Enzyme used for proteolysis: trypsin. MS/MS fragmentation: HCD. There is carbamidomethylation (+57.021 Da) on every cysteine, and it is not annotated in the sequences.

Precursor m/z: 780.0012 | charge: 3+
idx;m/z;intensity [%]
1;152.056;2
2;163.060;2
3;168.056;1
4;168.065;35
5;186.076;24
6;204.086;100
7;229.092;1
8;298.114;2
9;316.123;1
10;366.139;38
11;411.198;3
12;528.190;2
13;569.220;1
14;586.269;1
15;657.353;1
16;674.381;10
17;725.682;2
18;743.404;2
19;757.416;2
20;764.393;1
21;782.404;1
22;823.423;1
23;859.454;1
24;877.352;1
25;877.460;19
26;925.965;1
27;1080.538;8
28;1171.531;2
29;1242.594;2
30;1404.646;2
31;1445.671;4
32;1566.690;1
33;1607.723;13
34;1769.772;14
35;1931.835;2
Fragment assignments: none made
Call: no confident match
Observed mass: 2336.982 Da